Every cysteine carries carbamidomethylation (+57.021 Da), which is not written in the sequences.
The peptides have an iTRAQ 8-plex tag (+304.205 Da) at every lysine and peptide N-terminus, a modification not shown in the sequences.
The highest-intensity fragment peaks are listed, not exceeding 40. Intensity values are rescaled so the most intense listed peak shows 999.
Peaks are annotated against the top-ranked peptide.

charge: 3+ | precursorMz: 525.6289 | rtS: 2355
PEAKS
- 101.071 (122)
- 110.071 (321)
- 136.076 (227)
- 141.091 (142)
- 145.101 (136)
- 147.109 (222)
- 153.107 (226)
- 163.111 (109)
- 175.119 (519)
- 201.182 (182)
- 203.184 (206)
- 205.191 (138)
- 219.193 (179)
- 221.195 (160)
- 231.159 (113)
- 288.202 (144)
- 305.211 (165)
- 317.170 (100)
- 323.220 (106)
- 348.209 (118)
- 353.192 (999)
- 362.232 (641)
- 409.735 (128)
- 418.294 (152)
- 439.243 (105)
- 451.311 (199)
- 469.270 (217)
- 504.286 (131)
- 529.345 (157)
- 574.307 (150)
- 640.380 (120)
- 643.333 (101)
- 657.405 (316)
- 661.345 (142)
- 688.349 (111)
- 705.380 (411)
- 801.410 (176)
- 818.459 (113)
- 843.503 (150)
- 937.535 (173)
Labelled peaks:
mz,ion
175.119,y1
288.202,y2
529.345,y4
657.405,y5
843.503,y7
362.232,b1
661.345,b4
640.380,y5-17
643.333,b4-18
801.410,b6-18
101.071,immonium Q
305.211,whole tag
Best hit: GPN[Deamidated]SASVQQLIR
Match confidence: 98%
Modified residues: deamidation on N3
Theoretical neutral mass: 1573.8731 Da
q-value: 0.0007
Neutral mass: 1573.865 Da

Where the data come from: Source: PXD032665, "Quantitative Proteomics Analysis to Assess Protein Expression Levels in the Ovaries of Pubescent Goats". The sample was taken from Capra hircus. Conditions of this sample: strain: Anhui white goat; material: ovary; itraq mix: prepubertal and pubertal ovaries. Enzyme used for proteolysis: trypsin. Acquisition was done on Q Exactive HF.